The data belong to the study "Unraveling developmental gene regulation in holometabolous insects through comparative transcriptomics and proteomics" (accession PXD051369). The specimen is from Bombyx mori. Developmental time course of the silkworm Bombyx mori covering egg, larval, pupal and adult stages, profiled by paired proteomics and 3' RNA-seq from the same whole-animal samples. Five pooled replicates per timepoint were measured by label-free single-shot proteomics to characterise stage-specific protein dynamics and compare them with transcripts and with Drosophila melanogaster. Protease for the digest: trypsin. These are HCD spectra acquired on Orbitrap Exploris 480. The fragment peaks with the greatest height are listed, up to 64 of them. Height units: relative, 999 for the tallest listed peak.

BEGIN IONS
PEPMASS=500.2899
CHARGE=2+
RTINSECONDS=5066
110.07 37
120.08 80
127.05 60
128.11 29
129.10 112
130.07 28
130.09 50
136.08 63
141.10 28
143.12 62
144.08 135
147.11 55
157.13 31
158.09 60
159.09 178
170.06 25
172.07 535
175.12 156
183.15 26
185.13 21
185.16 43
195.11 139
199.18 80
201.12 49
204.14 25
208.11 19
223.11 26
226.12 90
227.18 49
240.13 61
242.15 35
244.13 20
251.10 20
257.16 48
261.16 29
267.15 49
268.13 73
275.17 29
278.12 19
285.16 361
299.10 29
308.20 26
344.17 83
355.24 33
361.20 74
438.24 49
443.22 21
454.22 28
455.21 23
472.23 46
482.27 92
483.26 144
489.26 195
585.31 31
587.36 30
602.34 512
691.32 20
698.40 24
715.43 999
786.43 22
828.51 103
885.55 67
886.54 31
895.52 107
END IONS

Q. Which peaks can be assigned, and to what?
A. {"175.12": "y1 +R", "361.20": "y2 +W", "489.26": "y3 +Q", "602.34": "y4 +L", "715.43": "y5 +I", "828.51": "y6 +I", "172.07": "b2 +NG", "285.16": "b3 +I", "158.09": "y1-NH3", "344.17": "y2-NH3", "472.23": "y3-NH3", "585.31": "y4-NH3", "698.40": "y5-NH3", "267.15": "b3-H2O", "268.13": "b3-NH3", "144.08": "a2", "257.16": "a3", "199.18": "int. II-CO", "227.18": "int. II", "242.15": "int. LQ", "355.24": "int. ILQ", "159.09": "W immonium"}

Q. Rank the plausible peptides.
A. NGIILQWR
Posterior probability: 99%

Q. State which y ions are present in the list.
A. y1, y2, y3, y4, y5 and y6.